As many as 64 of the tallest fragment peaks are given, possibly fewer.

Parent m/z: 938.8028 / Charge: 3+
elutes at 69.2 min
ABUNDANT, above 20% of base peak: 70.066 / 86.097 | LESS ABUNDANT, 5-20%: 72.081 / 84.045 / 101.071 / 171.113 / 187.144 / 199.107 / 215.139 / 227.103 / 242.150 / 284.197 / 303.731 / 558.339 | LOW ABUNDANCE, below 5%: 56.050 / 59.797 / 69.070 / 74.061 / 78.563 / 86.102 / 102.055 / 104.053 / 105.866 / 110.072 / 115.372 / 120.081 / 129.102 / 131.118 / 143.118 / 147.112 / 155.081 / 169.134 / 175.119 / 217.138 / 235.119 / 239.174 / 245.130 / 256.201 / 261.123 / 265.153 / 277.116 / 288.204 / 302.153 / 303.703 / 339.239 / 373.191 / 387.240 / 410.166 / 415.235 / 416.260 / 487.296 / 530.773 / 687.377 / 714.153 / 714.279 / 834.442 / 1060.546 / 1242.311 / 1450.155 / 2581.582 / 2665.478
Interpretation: LGIMADWDHPYITLQPEFEAAQLR (0.90)
Formula: C129H192N32O37S; Calculated mass: 2813.3847 Da; Intensity explained: 83%; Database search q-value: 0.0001; Species: Fructobacillus tropaeoli; Order not fixed by the main ion series: L1-G2, A5-Q15, P16-E17
Peak assignments: {"175.119": "y1", "288.204": "y2", "416.260": "y3", "487.296": "y4", "558.339": "y5", "687.377": "y6", "834.442": "y7", "1060.546": "y9", "530.773": "y9²⁺", "171.113": "b2", "284.197": "b3", "415.235": "b4", "143.118": "a2", "256.201": "a3", "387.240": "a4", "187.144": "int(IT-CO)", "199.107": "int(PE-CO)", "215.139": "int(IT)", "217.138": "int(IM-CO)", "227.103": "int(PE)", "235.119": "int(HP)", "242.150": "int(LQ)", "245.130": "int(IM)", "261.123": "int(PY)", "277.116": "int(EF)", "302.153": "int(GIM)", "373.191": "int(GIMA)", "70.066": "immonium P", "74.061": "immonium T", "84.045": "immonium E-H2O", "86.097": "immonium L/I", "101.071": "immonium Q", "102.055": "immonium E", "104.053": "immonium M", "110.072": "immonium H", "120.081": "immonium F"}

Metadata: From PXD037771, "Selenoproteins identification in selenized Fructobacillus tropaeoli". The sample comes from Fructobacillus tropaeoli. Recorded for this sample: strain: CRL 2034; material: cell-free extract; medium: MRSf; time: 24 h growth; extract: size-exclusion chromatography selenium peak fraction, trypsin digest. Proteins were subjected to digestion with trypsin. How were the spectra acquired? On Q Exactive HF, using HCD.